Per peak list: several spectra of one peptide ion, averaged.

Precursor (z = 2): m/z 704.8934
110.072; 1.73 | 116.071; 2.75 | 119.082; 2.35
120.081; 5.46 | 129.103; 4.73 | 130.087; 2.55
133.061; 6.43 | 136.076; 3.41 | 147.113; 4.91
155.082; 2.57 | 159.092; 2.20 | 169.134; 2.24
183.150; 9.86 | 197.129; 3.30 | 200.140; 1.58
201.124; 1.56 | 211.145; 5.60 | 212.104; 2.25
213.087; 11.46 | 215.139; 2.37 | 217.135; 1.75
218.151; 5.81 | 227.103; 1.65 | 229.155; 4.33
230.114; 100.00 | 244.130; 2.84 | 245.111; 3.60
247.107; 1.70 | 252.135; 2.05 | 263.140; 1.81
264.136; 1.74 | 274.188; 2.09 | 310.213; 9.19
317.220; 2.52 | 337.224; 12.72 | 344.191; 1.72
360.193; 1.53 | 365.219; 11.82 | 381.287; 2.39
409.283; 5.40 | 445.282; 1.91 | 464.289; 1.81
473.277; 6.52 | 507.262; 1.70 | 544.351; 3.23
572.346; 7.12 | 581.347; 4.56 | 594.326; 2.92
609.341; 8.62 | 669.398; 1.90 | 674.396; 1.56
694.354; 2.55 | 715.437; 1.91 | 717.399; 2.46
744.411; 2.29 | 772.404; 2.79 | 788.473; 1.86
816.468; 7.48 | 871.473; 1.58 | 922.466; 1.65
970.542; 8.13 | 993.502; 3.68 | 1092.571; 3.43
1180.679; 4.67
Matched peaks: 147.11 [y1 +K], 218.15 [y2 +A], 317.22 [y3 +V], 715.44 [y7], 230.11 [b2 +TQ], 694.35 [b6], 922.47 [b8 +ID], 993.50 [b9 +A], 1092.57 [b10 +V], 129.10 [y1-H2O], 130.09 [y1-NH3], 200.14 [y2-H2O], 201.12 [y2-NH3], 212.10 [b2-H2O], 213.09 [b2-NH3], 110.07 [immonium H]
Top candidate: TQLDHVIDAVVAK 0.99
Modifications: none
Share of listed intensity explained: 44%
Cleavages seen: 7 of 12
Protein match: NADH-quinone oxidoreductase subunit G (nuoG, P33602)
Organism: Escherichia coli

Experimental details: The sample material stems from Escherichia coli. Ions fragmented via HCD.